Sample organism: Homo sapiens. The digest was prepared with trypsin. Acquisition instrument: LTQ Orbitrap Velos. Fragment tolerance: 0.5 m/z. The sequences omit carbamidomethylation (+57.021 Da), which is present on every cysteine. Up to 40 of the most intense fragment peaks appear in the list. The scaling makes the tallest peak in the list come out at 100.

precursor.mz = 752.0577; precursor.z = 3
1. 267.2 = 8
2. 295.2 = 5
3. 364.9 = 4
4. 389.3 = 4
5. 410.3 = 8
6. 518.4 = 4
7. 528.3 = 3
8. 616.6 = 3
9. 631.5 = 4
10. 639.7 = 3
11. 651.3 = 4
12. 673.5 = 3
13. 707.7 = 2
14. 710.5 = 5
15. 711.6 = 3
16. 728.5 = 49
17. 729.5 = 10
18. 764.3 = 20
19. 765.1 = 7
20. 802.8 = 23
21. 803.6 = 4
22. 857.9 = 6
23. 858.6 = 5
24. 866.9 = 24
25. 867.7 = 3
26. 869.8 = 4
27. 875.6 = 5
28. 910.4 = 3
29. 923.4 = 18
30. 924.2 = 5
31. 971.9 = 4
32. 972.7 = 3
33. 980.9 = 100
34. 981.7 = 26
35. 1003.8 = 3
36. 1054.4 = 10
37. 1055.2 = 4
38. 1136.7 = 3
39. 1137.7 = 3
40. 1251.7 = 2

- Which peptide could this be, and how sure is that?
  FFDLQMQLLDKFPIEGGQK
Match probability: 99%
Could also be: none

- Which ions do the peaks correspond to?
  {"267.2": "a2", "295.2": "b2", "364.9": "y7 2+", "389.3": "y4", "410.3": "b3", "518.4": "y5", "616.6": "y11 2+", "631.5": "y6", "651.3": "b5", "710.5": "y7-H2O", "711.6": "y7-H2O isotope", "728.5": "y7", "729.5": "y7 isotope", "764.3": "b12 2+", "802.8": "y14 2+", "858.6": "y8-NH3", "866.9": "y15 2+", "875.6": "y8", "923.4": "y16 2+", "980.9": "y17 2+", "1003.8": "y9", "1054.4": "y18 2+ or b18 2+", "1136.7": "b9", "1251.7": "b10"}